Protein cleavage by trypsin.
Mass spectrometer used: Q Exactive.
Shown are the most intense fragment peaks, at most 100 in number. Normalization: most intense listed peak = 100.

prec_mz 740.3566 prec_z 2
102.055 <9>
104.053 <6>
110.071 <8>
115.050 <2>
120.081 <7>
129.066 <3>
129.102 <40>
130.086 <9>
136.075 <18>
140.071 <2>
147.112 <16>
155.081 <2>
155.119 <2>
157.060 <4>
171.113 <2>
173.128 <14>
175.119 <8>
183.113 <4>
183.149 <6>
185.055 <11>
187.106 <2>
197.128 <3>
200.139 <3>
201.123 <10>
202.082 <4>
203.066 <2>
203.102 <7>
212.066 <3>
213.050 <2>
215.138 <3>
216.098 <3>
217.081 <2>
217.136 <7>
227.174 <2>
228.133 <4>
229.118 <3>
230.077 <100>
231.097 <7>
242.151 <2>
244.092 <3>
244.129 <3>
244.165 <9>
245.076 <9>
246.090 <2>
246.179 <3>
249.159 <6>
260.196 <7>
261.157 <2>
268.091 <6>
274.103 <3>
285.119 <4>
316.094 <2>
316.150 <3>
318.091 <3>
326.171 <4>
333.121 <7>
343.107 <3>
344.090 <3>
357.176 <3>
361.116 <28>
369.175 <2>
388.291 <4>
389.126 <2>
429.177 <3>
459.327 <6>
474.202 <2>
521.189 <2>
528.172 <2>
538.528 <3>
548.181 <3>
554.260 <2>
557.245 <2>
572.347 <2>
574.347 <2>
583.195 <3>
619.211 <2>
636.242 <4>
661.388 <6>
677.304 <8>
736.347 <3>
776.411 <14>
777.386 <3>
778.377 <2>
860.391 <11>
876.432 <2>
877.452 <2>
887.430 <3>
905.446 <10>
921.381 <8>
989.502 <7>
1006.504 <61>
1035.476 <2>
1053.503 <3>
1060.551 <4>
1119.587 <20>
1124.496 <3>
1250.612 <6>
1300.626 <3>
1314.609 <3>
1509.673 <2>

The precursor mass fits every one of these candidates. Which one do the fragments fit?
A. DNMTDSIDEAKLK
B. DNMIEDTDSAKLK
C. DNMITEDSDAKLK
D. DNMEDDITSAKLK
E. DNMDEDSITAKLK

Select C (DNMITEDSDAKLK).

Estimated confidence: 99%
Ion assignments: 147.112 [y1] | 260.196 [y2] | 388.291 [y3] | 459.327 [y4] | 574.347 [y5] | 661.388 [y6] | 776.411 [y7] | 905.446 [y8] | 1006.504 [y9] | 1119.587 [y10] | 1250.612 [y11] | 230.077 [b2] | 361.116 [b3] | 474.202 [b4] | 129.102 [y1-H2O] | 130.086 [y1-NH3] | 212.066 [b2-H2O] | 213.050 [b2-NH3] | 343.107 [b3-H2O] | 344.090 [b3-NH3] | 202.082 [a2] | 333.121 [a3] | 185.055 [int DS-H2O] | 197.128 [int IT-H2O] | 200.139 [int AK] | 203.066 [int DS] | 203.102 [int TE-CO] | 215.138 [int IT] | 217.081 [int ED-CO] | 231.097 [int TE] | 245.076 [int ED] | 246.090 [int NM] | 274.103 [int SDA] | 318.091 [int DSD] | 389.126 [int DSDA] | 102.055 [imm E] | 104.053 [imm M]